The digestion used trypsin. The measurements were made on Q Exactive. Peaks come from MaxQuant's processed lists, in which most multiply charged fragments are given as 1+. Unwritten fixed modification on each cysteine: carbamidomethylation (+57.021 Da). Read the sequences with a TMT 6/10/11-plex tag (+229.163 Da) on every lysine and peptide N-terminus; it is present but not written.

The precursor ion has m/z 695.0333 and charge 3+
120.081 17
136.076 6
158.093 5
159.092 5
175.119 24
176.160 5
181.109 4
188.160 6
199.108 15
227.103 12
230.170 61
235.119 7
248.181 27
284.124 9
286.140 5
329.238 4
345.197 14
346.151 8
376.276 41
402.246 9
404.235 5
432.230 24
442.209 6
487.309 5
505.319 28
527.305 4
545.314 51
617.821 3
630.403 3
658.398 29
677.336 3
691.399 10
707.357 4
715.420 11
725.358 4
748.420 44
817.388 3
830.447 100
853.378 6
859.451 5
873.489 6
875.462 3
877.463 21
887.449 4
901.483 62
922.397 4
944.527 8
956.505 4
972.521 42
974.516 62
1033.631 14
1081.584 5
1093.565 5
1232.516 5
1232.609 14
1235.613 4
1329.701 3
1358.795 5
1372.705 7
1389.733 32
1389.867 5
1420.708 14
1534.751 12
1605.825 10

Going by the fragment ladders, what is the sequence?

Precursor (3+) at m/z 695.0333: neutral mass 2082.078 Da.

y series read C-terminus first; origin at water plus a proton (19.018):
y1 376.276: +357.258 = K(+229.16)
y2 505.319: +129.043 = E
y3 691.399: +186.080 = W
y4 748.420: +57.021 = G
y5 877.463: +129.043 = E
y6 974.516: +97.053 = P
How far from the last y ion to MH+? 1108.57 = an unassigned stretch

b series, reading in from the N-terminus, initial value a proton (1.007):
b1 345.197: +344.190 = D with the terminal +229.16
b2 432.230: +87.033 = S
b3 545.314: +113.084 = L/I
b4 658.398: +113.084 = L/I
b5 715.420: +57.022 = G
b6 830.447: +115.027 = D
b7 901.483: +71.036 = A
b8 972.521: +71.038 = A

From b 972.521, y 974.516 and the neutral mass: 137.06 = H

We match the spectrum to DSIIGDAAHPEGWEK, calculated mass 2082.079 Da. The steps do not tell L from I, so the letters chosen there are not shown by the ladders.

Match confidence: secure
Peak annotations:
Imm-W	159.092
int(PE-28)	199.108
int(PE)	227.103
intact tag	230.170
int(HP)	235.119
int(PEG)	284.124
int(IGD)	286.140
b1	345.197
y1	376.276
a2	404.235
b2	432.230
y2-18	487.309
y2	505.319
b3-18	527.305
b3	545.314
a4	630.403
b4	658.398
y3	691.399
b5	715.420
y4	748.420
b6	830.447
y5-18	859.451
a7	873.489
y5	877.463
b7	901.483
a8	944.527
y6-18	956.505
b8	972.521
y6	974.516
y7-18	1093.565